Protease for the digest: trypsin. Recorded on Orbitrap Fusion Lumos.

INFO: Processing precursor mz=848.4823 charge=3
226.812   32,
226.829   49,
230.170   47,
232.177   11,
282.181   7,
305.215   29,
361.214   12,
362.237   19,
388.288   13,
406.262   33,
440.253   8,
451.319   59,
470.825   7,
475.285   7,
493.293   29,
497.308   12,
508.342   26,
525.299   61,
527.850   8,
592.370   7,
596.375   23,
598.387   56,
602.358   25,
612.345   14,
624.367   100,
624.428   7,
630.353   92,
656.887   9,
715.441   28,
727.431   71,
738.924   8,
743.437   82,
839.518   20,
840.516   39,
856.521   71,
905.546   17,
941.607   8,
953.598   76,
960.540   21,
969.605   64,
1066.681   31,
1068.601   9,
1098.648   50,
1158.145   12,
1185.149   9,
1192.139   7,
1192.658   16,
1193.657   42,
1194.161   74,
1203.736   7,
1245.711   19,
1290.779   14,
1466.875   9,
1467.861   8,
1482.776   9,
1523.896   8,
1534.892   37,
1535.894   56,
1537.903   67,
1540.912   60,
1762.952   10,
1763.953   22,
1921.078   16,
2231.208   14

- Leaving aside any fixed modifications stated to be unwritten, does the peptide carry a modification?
  Yes - a TMTpro tag on the N-terminus, a TMTpro tag on K12 and a TMTpro tag on K14.

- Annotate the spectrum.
  451.319	y1
508.342	y2
470.825	y3++
527.850	y4++
592.370	y5++
656.887	y6++
960.540	y11++
362.237	b1
525.299	b2
624.367	b3
905.546	b6
1068.601	b7
497.308	a2
596.375	a3
305.215	whole tag

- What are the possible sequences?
  (tmtpro)-GYVPLAYYEENK(tmtpro)GK(tmtpro)
Confidence in the match: confident, 99%

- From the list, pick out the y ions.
  y1, y2, y3, y4, y5, y6 and y11.